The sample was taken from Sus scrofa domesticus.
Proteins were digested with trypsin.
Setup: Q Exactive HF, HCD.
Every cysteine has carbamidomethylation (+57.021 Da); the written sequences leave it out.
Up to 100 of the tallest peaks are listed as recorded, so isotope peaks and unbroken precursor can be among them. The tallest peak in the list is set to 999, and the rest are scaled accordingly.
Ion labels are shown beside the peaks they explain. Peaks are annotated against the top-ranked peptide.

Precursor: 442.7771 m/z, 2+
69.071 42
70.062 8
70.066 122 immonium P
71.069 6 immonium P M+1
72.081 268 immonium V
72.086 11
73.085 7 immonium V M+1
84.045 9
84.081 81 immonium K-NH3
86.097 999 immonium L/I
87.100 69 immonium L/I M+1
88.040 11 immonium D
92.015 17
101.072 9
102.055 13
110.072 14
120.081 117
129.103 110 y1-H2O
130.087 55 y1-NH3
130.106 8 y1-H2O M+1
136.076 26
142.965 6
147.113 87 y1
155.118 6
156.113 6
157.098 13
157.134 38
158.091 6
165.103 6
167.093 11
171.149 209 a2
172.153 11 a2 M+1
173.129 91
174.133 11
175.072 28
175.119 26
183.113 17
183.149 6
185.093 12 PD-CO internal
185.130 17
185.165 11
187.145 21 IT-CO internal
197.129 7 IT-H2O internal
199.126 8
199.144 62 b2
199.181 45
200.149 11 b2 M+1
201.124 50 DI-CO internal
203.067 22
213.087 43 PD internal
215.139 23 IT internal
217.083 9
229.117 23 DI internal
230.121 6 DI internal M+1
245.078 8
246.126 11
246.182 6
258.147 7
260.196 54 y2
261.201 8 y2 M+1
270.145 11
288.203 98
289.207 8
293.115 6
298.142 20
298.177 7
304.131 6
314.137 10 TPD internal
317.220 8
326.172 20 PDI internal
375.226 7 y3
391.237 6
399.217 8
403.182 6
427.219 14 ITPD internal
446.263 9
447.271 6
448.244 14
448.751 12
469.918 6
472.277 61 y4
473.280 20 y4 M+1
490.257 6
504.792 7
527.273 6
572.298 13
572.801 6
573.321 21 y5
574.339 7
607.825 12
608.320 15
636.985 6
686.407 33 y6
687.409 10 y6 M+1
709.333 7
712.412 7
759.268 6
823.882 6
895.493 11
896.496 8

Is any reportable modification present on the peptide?
No, nothing to report.

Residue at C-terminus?
That is lysine (K).

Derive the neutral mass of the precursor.
First m/z − 1.00728, then × 2: 883.540 Da.

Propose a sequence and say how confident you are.
VVITPDIK (prob. 99%)

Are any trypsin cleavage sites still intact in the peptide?
It has none.

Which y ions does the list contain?
y1, y2, y3, y4, y5 and y6.

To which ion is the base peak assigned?
Assignment for m/z 86.097: immonium L/I, i.e. the immonium ion of leucine or isoleucine.

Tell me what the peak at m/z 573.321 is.
Identity of m/z 573.321: y5 - the last 5 residues (TPDIK), charge 1+.